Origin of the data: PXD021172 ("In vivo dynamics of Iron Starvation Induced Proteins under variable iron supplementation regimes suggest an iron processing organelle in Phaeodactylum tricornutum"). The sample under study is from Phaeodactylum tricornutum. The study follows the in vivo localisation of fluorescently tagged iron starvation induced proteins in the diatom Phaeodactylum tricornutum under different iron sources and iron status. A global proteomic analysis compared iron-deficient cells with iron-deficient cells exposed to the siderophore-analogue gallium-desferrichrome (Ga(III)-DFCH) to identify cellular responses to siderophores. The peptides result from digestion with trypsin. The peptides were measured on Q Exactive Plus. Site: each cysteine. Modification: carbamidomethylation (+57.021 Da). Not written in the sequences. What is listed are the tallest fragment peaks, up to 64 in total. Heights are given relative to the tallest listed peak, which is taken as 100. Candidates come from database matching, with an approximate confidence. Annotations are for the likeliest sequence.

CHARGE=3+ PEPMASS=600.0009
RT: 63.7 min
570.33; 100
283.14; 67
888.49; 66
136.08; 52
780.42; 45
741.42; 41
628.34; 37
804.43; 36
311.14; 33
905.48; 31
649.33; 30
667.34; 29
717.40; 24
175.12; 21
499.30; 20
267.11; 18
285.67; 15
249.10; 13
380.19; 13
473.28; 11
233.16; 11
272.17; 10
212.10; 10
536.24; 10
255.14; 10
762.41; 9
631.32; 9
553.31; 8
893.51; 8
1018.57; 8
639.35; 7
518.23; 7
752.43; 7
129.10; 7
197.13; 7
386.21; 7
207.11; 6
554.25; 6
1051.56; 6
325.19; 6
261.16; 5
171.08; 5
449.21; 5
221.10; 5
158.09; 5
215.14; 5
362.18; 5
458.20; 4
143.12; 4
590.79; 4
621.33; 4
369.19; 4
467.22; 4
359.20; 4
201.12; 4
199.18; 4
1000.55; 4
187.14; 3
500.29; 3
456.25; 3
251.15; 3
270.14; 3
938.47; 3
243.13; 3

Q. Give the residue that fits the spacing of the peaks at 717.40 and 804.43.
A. The residue matching the gap of 87.03 is serine (S), residue mass 87.03.

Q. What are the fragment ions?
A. 175.12 is y1 | 473.28 is y4 | 570.33 is y5 | 285.67 is y5^2 | 717.40 is y6 | 359.20 is y6^2 | 804.43 is y7 | 905.48 is y8 | 1018.57 is y9 | 267.11 is b2 | 380.19 is b3 | 467.22 is b4 | 554.25 is b5 | 667.34 is b6 | 780.42 is b7 | 893.51 is b8 | 158.09 is y1-NH3 | 456.25 is y4-NH3 | 553.31 is y5-NH3 | 1000.55 is y9-H2O | 249.10 is b2-H2O | 362.18 is b3-H2O | 449.21 is b4-H2O | 536.24 is b5-H2O | 649.33 is b6-H2O | 762.41 is b7-H2O | 639.35 is a6 | 752.43 is a7 | 187.14 is internal LT-CO | 197.13 is internal LT-H2O | 201.12 is internal IS | 212.10 is internal PN | 215.14 is internal LT | 251.15 is internal HI | 325.19 is internal PNL

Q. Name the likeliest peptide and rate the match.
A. EHISSLLLTSFPNLAR (confidence 99%)